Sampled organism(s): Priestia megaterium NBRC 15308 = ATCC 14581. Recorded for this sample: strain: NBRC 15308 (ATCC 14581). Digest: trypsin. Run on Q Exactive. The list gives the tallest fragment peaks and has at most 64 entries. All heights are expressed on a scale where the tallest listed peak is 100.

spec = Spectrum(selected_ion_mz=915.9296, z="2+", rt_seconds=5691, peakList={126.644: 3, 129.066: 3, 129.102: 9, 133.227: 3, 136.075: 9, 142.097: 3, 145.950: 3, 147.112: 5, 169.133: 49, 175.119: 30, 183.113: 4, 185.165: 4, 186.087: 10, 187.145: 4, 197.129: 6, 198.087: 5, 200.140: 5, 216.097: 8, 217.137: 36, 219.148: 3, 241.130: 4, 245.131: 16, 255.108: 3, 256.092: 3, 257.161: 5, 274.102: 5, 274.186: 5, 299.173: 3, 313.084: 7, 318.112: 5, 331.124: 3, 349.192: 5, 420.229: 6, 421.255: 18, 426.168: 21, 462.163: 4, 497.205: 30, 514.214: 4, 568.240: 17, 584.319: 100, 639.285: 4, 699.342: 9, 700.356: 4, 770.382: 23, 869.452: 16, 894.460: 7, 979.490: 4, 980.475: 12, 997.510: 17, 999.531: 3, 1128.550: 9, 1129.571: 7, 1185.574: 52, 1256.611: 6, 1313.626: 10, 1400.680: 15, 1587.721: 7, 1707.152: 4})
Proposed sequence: LMADSGAGMQVADYFVR
Match confidence: almost certain, 99%
Modifications: none | Calculated mass: 1829.8440 Da | Mass error: +0.3 ppm | Cleavages seen: 14 of 16 | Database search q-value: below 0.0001 | From protein: Transporter, gluconate:H+ symporter family protein (BG04_3048, A0A0B6AIP2) | Location: 77-93 | Taxon: Priestia megaterium | Observed mass: 1829.845 Da
Explained peaks: 175.119: y1, 274.186: y2, 421.255: y3, 584.319: y4, 699.342: y5, 770.382: y6, 869.452: y7, 997.510: y8, 1128.550: y9, 1185.574: y10, 1256.611: y11, 1313.626: y12, 1400.680: y13, 245.131: b2, 257.161: y2-17, 979.490: y8-18, 980.475: y8-17, 217.137: a2, 129.066: internal-GA, 186.087: internal-GAG, 198.087: internal-SGA-18, 216.097: internal-SGA, 256.092: internal-ADS-18, 274.102: internal-ADS, 299.173: internal-QVA, 318.112: internal-MAD, 331.124: internal-ADSG, 426.168: internal-DYF, 497.205: internal-ADYF, 136.075: imm(Y)